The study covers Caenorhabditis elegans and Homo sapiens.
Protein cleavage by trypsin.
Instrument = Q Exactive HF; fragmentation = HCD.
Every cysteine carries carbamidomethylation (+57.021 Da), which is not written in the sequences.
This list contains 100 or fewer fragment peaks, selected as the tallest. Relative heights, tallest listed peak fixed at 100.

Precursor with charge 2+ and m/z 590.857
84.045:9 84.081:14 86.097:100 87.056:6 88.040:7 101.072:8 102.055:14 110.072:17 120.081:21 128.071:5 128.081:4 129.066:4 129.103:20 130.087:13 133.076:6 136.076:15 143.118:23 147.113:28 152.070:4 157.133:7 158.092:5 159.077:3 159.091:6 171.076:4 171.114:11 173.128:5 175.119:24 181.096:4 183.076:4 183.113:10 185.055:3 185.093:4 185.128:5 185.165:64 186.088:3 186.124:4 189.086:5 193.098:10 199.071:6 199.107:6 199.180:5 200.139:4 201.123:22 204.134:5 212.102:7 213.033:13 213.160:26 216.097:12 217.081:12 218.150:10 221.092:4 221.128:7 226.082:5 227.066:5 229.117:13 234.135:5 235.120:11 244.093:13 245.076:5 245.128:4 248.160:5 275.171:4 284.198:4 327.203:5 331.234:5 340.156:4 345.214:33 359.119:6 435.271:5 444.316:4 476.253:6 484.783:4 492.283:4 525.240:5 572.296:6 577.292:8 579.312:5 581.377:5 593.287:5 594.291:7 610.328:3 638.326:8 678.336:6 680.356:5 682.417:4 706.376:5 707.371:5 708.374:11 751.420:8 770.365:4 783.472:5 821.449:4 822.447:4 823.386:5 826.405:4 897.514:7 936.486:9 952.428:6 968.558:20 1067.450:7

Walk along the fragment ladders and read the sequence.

The precursor at m/z 590.857, charge 2+, has a neutral mass of 1179.699 Da.

y ladder, read from the C-terminal end, beginning with water plus a proton (19.018):
y1 147.113: +128.095 = K
y2 218.150: +71.037 = A
y3 331.234: +113.084 = L/I
y4 444.316: +113.082 = L/I
y5 581.377: +137.061 = H
y6 682.417: +101.040 = T
y7 783.472: +101.055 = T
y8 897.514: +114.042 = N
y9 968.558: +71.044 = A
The last y ion falls 212.15 short of MH+, which corresponds to a gap consistent with L/I + V

b ladder from the N-terminus, baseline proton = 1.007:
b2 213.160: +212.153 = a gap consistent with L/I + V
b3 284.198: +71.038 = A

So far the sequence reads [212.153]ANTTHLLAK, with masses in place of the unread parts. L is written for L/I.

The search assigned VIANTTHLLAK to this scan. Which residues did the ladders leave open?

212.153 = VI (calculated 212.152)
Calculated mass 1179.698 Da; observed 1179.699 Da.

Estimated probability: 0.99
Peak identities:
84.081: imm(K-NH3)
86.097: imm(L/I)
87.056: imm(N)
110.072: imm(H)
129.103: y(1)-H2O+
130.087: y(1)-NH3+
147.113: y(1)+
185.165: a(2)+
200.139: y(2)-H2O+
201.123: y(2)-NH3+
213.160: b(2)+
218.150: y(2)+
284.198: b(3)+
331.234: y(3)+
435.271: int HLLA
444.316: y(4)+
484.783: y(9)++
581.377: y(5)+
682.417: y(6)+
783.472: y(7)+
897.514: y(8)+
968.558: y(9)+